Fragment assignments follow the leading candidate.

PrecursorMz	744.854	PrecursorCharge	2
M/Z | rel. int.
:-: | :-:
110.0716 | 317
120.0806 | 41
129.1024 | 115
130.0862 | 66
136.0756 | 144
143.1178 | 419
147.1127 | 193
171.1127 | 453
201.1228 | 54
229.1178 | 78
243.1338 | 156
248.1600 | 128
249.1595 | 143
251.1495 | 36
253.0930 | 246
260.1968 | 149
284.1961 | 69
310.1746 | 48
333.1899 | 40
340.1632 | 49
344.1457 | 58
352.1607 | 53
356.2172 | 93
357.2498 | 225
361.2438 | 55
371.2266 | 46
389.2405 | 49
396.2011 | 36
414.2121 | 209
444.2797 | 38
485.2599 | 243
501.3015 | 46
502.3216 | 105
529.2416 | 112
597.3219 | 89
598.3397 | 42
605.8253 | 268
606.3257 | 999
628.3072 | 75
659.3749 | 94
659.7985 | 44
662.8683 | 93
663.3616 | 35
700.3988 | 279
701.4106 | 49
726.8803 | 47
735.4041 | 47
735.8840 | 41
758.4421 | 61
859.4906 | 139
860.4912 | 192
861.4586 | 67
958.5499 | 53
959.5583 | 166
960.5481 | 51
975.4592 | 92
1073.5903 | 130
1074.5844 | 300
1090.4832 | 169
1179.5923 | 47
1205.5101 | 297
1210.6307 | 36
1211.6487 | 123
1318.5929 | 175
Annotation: 129.1024 y1-H2O, 130.0862 y1-NH3, 143.1178 a2, 147.1127 y1, 171.1127 b2, 248.1600 y2, 284.1961 b3, 340.1632 internal-PNQ, 344.1457 internal-LDD, 361.2438 y3, 659.7985 y11^2, 700.3988 y6, 975.4592 y8, 1090.4832 y9, 1205.5101 y10, 1318.5929 y11
Top hit: AVLDDS(fo)C(cam)PNQLTK, 0.45 or AVLDDS(fo)C(cam)PNQITK, 0.45
I/L variants: identical fragment masses.
Precursor neutral mass: 1487.693 Da

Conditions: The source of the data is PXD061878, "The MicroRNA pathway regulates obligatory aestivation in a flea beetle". Sampled organism(s): Psylliodes chrysocephalus. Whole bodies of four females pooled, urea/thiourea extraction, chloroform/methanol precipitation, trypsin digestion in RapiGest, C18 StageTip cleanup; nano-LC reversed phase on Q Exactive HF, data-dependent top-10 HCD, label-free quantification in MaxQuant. Recorded for this sample: material: whole body, adult females (pool of 4). Digested with trypsin. Ions fragmented via HCD.